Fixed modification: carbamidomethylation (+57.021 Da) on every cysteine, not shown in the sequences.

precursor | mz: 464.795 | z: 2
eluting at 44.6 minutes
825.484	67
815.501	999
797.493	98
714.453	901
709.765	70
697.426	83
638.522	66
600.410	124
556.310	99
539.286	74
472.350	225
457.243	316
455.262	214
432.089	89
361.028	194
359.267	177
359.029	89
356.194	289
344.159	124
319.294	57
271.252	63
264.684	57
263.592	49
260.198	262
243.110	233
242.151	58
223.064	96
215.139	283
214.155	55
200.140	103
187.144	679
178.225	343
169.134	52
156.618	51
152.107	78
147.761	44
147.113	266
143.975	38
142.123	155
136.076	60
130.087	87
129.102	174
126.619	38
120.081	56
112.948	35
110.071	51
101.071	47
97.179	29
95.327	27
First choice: ITNQLVLK, probability 0.99
Monoisotopic mass: 927.5753 Da
Intensity explained: 72%
Source protein: Dynein heavy chain, putative (PBANKA_0416100, A0A509AED0)
Residues: 381-388
Species: Plasmodium berghei
Explained peaks: y7 815.501 | y6 714.453 | a2 187.144 | b4 457.243 | int. NQL 356.194 | b2 215.139 | y1 147.113 | y2 260.198 | int. NQ 243.110 | y4 472.350 | int. NQLV 455.262 | y3 359.267 | y1-H2O 129.102 | int. TNQ 344.159 | y5 600.410 | y7-H2O 797.493 | y1-NH3 130.087 | y6-NH3 697.426 | int. QL 242.151 | int. QL-CO 214.155 | imm Q 101.071

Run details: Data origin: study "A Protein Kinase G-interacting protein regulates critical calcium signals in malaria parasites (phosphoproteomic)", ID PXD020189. In terms of species, the sample is from Plasmodium berghei ANKA. Sample details: strain: ANKA. The protease used was trypsin. Run on Orbitrap Fusion Lumos.